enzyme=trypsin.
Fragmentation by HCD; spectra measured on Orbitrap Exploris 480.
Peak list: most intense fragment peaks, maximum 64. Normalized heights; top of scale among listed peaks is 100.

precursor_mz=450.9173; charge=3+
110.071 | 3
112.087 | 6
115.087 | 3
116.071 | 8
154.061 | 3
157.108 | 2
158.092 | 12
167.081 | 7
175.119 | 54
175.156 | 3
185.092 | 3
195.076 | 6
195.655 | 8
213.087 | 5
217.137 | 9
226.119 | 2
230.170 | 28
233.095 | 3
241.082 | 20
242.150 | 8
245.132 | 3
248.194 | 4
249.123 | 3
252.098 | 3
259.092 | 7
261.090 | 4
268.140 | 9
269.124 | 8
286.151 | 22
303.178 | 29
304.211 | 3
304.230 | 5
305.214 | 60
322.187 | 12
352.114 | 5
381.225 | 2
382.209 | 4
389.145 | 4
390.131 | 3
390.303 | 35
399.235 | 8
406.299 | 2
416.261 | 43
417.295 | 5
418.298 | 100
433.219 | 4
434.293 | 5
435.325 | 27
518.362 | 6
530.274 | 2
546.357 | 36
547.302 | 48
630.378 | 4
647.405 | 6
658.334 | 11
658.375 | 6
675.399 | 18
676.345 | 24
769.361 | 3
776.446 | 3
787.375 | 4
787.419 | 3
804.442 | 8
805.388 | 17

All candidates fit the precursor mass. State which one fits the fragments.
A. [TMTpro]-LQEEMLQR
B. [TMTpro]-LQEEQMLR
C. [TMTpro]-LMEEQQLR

(A)
b and y ions matched: 10 for A, 8 for B and 3 for C.

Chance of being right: 99%
Ions assigned: imm. R-NH3 112.087, y1-H2O 157.108, y1-NH3 158.092, y1 175.119, int ML-CO 217.137, y5+++ 226.119, int EM-CO 233.095, int EE-H2O 241.082, int LQ 242.150, int ML 245.132, int EE 259.092, int EM 261.090, y2-NH3 286.151, y2 303.178, whole tag 305.214, int EEM 390.131, a1 390.303, y3-NH3 399.235, y3 416.261, b1 418.298, a2 518.362, y4-NH3 530.274, b2 546.357, y4 547.302, a3 647.405, y5-H2O 658.334, b3-NH3 658.375, b3 675.399, y5 676.345, a4 776.446, y6-H2O 787.375, b4-NH3 787.419, b4 804.442, y6 805.388